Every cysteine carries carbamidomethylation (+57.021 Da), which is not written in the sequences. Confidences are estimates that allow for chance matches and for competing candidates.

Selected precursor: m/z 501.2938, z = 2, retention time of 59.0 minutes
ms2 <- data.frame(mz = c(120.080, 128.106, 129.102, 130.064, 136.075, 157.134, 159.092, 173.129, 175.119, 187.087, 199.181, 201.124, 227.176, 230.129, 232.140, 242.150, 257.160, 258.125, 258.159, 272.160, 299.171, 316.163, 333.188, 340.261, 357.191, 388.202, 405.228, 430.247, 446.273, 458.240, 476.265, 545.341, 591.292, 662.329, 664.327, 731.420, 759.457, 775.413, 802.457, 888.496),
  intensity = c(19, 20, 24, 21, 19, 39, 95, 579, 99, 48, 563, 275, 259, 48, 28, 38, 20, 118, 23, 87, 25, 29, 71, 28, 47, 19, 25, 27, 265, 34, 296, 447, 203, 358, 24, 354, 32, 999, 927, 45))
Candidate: LILADAMVR (99%)
Modifications: none
Elemental formula: C44H80N12O12S
Precursor error: -0.9 ppm
Bonds covered: 7 of 8
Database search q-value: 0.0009
Observed mass: 1000.573 Da
Order not shown by the fragments: M7-V8
Fragment assignments:
y1	175.12
y3	405.23
y4	476.27
y5	591.29
y6	662.33
y7	775.41
y8	888.50
b2	227.18
b3	340.26
y2-17	257.16
y3-17	388.20
a2	199.18

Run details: Proteins were digested with trypsin. Tandem mass spectra were obtained on Q Exactive by means of HCD fragmentation.